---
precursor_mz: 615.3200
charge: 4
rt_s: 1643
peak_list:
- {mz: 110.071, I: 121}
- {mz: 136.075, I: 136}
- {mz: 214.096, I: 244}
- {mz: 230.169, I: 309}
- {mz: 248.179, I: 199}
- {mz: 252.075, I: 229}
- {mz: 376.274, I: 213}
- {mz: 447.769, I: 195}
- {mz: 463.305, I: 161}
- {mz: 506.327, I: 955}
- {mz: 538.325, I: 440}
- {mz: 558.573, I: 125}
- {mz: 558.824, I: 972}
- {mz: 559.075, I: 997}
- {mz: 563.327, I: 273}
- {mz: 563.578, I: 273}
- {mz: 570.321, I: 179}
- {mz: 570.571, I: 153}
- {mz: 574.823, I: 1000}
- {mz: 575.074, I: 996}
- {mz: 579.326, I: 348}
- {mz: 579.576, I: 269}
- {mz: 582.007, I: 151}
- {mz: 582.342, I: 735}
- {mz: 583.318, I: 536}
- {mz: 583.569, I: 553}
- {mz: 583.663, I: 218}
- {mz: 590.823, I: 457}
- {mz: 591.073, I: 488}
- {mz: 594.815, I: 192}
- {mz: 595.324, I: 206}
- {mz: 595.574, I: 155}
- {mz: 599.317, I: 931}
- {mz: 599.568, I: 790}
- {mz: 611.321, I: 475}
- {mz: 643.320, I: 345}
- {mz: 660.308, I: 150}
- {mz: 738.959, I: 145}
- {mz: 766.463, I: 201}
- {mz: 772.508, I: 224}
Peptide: [+229.1629]-LTRPQS[+79.9663]EM[+15.9949]DM[+15.9949]RPVLSK[+229.1629]
Estimated confidence: possible
Next best: [+229.1629]-LT[+79.9663]RPQSEM[+15.9949]DM[+15.9949]RPVLSK[+229.1629] [unlikely]
The site of the modification is ambiguous.
Precursor neutral mass: 2457.251 Da
Ions assigned (top candidate):
| m/z | ion |
|---|---|
| 230.17 | whole tag |
| 376.27 | y1 |
| 447.77 | b6-98^2 |
| 463.31 | y2 |
| 506.33 | y7-64^2 |
| 538.33 | y7^2 |
| 590.82 | parent-98^4 |
| 591.07 | parent-98^4 13C |
| 599.32 | parent-64^4 |
| 599.57 | parent-64^4 13C |
| 643.32 | b9-98^2 |
| 772.51 | y5 |

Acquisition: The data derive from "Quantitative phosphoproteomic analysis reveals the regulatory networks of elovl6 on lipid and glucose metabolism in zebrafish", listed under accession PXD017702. The sample is from Danio rerio. Sample details: material: liver; extract: IMAC phosphopeptide enrichment; tmt mix: wild type and elovl6 knockout livers. The protein sample was treated with trypsin for digestion. Data were collected with HCD fragmentation on Q Exactive Plus.